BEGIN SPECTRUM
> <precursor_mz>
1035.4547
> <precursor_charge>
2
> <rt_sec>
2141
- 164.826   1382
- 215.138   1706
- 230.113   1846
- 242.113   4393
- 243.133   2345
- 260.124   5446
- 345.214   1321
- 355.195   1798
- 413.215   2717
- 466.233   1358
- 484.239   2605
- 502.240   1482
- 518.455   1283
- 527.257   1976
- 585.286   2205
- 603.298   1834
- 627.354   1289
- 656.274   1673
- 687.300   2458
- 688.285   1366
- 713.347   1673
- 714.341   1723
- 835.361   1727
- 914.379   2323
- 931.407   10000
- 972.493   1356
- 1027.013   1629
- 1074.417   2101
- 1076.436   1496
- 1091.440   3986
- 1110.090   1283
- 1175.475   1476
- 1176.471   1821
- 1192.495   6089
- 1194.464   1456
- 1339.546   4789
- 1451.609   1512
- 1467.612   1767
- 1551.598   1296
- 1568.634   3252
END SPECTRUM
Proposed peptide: TGTLETQFTC[Carbamidomethyl]PFC[Carbamidomethyl]NHEK
Assignment confidence: 99%
Error: -1.6 ppm | Neutral mass: 2068.895 Da | Residues the ladder does not order: T1-T3, L4-T6, P11-C13, H15-K17
Fragment annotation:
413.215,y3
527.257,y4
931.407,y7
1091.440,y8
1192.495,y9
1339.546,y10
1467.612,y11
260.124,b3
603.298,b6
914.379,y7-NH3
1074.417,y8-NH3
242.113,b3-H2O
355.195,b4-H2O
484.239,b5-H2O
585.286,b6-H2O
713.347,b7-H2O
215.138,internal TL
230.113,internal TQ
243.133,internal LE

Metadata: Sample conditions: run type: standard. Which fragmentation method? HCD. These are synthetic peptides, not a digest.